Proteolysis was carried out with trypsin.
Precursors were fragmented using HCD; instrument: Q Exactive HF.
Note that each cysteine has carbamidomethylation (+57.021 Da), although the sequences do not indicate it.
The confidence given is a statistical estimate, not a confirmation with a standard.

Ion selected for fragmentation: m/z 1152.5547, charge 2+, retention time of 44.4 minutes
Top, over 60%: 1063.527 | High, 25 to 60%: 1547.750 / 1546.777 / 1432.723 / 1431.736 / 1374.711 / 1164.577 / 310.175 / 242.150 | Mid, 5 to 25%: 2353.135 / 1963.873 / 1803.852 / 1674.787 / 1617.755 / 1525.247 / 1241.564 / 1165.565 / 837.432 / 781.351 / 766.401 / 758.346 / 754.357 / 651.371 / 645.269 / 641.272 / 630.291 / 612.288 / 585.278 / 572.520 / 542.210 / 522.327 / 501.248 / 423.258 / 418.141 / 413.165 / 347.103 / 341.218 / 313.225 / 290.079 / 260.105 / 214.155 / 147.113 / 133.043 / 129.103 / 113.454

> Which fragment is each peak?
{"y1": 147.11, "y2": 310.18, "y3": 423.26, "y4": 522.33, "y5": 651.37, "y6": 766.40, "y7": 837.43, "y9": 1063.53, "y10": 1164.58, "y12": 1374.71, "y13": 1431.74, "y14": 1546.78, "y17": 1803.85, "y18": 1963.87, "b3": 242.15, "b4": 341.22, "b5": 501.25, "b6": 630.29, "b8": 758.35, "b13": 1241.56, "y1-H2O": 129.10, "b6-H2O": 612.29, "a3": 214.16, "a4": 313.23, "internal-VC": 260.11, "internal-CE": 290.08, "internal-CEG": 347.10, "internal-PEAD": 413.17, "internal-CEGA": 418.14, "internal-PEADE": 542.21, "internal-PEADEV": 641.27, "Imm-C(cam)": 133.04}

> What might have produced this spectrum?
AGIVCEGAN(deam)GPITPEADEVLYK
Probability correct: 0.95
Alternatives: nothing close

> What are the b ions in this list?
b3, b4, b5, b6, b8 and b13.

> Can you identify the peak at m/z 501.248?
The ion b5 gives the peak at m/z 501.248; it corresponds to the first 5 residues (AGIVC), charge 1+.

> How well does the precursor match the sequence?
With a calculated m/z of 1152.5568, the error comes to -1.9 ppm.